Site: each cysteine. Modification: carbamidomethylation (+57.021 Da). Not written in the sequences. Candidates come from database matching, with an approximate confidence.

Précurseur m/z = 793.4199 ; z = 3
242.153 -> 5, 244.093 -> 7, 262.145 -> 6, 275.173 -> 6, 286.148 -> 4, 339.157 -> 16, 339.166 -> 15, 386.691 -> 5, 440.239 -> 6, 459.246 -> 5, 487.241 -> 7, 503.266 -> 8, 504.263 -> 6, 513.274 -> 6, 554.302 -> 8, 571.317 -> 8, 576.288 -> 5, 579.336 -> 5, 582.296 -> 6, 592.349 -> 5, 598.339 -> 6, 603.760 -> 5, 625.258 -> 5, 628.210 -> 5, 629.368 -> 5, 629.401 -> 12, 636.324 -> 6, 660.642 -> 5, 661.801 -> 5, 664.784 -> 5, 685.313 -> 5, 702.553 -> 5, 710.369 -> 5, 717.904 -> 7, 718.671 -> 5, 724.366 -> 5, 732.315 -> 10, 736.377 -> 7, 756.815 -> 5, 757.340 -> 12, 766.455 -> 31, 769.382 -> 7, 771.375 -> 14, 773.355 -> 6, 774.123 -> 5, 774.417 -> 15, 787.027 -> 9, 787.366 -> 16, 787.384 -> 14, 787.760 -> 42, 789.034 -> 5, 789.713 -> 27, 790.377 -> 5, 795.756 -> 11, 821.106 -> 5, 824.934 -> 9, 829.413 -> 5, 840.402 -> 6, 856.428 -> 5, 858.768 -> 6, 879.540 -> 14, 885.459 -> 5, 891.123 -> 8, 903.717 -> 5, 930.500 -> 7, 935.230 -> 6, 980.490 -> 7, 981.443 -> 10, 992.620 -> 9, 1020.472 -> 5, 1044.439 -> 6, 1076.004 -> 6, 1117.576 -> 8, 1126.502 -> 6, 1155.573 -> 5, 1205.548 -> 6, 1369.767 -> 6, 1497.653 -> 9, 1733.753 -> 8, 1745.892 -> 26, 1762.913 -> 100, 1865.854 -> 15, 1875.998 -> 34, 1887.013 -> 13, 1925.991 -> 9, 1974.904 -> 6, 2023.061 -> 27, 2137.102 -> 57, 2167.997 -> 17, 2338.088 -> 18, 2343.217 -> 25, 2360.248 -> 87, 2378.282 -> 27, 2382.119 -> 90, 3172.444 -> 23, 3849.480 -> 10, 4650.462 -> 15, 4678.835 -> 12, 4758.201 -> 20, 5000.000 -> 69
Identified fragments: {"y5": 629.401, "y6 +H": 766.455, "y7 +I": 879.540, "y8 +I": 992.620, "y12^2": 774.417, "y13^2 +T": 824.934, "y14 +N": 1762.913, "y15 +I": 1875.998, "y16 +F": 2023.061, "y17 +N": 2137.102, "b2 +QL": 242.153, "b4 +NF": 503.266, "y14-17": 1745.892, "b3-17": 339.166, "b5-18": 598.339, "b10-18": 1205.548, "b16-18^2": 980.490, "p-17^3": 787.760}
Candidates:
- QLNFINTNYDYIIHDLLIR, very strong
PTMs: none; Chemical formula: C110H168N28O31; Monoisotopic mass: 2377.2430 Da; Mass error: -2.2 ppm; Matched intensity: 32%; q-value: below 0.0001; Neutral mass: 2377.238 Da; Order taken from the database: Q1-L2, N8-Y11, D15-R19

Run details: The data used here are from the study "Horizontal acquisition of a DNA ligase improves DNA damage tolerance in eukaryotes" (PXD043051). Derived from Adineta vaga. Conditions of this sample: material: whole animal soluble protein extract. Peptides were generated by digestion with trypsin. MS instrument: timsTOF Pro.